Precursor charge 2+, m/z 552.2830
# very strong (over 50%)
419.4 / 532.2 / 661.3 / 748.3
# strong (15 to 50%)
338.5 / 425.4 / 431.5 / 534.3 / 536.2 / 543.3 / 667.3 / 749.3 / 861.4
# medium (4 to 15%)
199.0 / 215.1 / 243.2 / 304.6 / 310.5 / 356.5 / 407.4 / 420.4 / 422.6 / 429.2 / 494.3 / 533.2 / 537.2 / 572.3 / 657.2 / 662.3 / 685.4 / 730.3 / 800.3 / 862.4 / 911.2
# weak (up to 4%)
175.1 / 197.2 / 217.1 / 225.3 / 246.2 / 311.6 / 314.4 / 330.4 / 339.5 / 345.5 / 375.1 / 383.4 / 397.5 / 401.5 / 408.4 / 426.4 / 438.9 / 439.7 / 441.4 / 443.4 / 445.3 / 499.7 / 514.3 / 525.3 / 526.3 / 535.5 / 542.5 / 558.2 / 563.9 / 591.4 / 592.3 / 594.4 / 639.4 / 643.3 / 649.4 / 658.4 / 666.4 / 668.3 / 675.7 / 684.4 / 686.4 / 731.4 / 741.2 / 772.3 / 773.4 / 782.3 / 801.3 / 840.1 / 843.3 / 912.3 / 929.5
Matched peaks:
m/z 175.1: y1 +R
m/z 532.2: y4 +LDE
m/z 661.3: y5 +E
m/z 748.3: y6 +S
m/z 861.4: y7 +L
m/z 431.5: y7++
m/z 243.2: b2 +EI
m/z 572.3: b5 +LSE
m/z 685.4: b6 +L
m/z 800.3: b7 +D
m/z 929.5: b8 +E
m/z 514.3: y4-H2O
m/z 643.3: y5-H2O
m/z 730.3: y6-H2O
m/z 667.3: b6-H2O
m/z 782.3: b7-H2O
m/z 215.1: a2
m/z 543.3: parent-H2O++
m/z 533.2: y4 isotope
m/z 662.3: y5 isotope
m/z 668.3: b6-H2O isotope
m/z 749.3: y6 isotope
m/z 801.3: b7 isotope
m/z 862.4: y7 isotope
Putative IDs:
1) EILSELDER	98%
Chemical formula: C46H78N12O19
Error: +0.8 ppm
Matched intensity: 58%
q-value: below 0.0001

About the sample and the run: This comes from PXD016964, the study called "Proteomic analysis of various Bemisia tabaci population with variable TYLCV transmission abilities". This one is from Bemisia tabaci. Sample details: material: whole adult insects; medium: cotton seedlings. Proteolysis was carried out with trypsin. Instrument = LTQ Orbitrap Velos. Fragment m/z values are accurate only to about 0.5.